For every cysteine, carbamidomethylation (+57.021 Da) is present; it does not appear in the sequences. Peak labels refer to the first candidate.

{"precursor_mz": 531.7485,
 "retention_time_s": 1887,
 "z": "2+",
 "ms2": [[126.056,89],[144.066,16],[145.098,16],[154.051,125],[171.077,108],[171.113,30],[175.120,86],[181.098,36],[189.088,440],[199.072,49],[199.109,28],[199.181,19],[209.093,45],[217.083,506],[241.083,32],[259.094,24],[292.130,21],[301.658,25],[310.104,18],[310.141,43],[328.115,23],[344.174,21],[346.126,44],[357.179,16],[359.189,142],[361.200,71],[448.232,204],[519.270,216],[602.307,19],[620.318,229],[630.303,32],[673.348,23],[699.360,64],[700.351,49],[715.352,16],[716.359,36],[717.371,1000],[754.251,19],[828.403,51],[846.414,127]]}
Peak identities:
175.120	y1 +R
361.200	y2 +W
448.232	y3 +S
519.270	y4 +A
620.318	y5 +T
717.371	y6 +P
359.189	y6++
846.414	y7 +Q[+0.9840]
217.083	b2 +SE
346.126	b3 +Q[+0.9840]
344.174	y2-NH3
602.307	y5-H2O
301.658	y5-H2O++
699.360	y6-H2O
700.351	y6-NH3
828.403	y7-H2O
199.072	b2-H2O
328.115	b3-H2O
189.088	a2
171.113	PT-CO internal
181.098	PT-H2O internal
199.109	PT internal
241.083	EQ[+0.9840]-H2O internal
259.094	EQ[+0.9840] internal
357.179	PTAS internal
Peptide: SEQ[+0.9840]PTASWR (secure)
Formula: C45H67N13O17
Error: +4.4 ppm
Species: Homo sapiens
Precursor neutral mass: 1061.482 Da

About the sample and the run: Source organism: Homo sapiens. Digestion was done with trypsin. The data were collected using HCD fragmentation.